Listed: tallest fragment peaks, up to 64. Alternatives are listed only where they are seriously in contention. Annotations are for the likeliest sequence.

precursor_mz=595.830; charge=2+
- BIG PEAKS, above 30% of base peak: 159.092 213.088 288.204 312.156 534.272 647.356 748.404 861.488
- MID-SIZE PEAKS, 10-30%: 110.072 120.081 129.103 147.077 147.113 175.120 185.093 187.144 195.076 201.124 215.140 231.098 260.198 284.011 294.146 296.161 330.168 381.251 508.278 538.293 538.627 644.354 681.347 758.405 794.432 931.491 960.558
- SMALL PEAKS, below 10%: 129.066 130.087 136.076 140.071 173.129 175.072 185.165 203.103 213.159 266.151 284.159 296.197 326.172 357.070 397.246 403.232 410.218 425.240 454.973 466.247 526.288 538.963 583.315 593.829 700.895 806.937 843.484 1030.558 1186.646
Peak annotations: {"int. TV-CO": 173.129, "y1": 175.120, "int. VL-CO": 185.165, "int. LT-CO": 187.144, "int. TV": 201.124, "a2": 203.103, "b2-H2O": 213.088, "int. VL": 213.159, "int. LT": 215.140, "b2": 231.098, "y2": 288.204, "b3-H2O": 312.156, "b3": 330.168, "y3": 403.232, "b4-H2O": 425.240, "b5-H2O": 526.288, "y4": 534.272, "y5": 647.356, "y6": 748.404, "y7-H2O": 843.484, "y7": 861.488, "y8": 960.558}
Hits:
  ETVLTIMDIR 0.99
Modifications: none | Matched intensity: 55% | From protein: AP-1 complex subunit gamma-like 2 (AP1G2, O75843) | Residues: 292-301 | Protein's organism: Homo sapiens | Neutral mass: 1189.645 Da | Stretches of unproven order: E1-T2

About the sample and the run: This sample is of Homo sapiens origin. For these spectra the fragmentation method was HCD.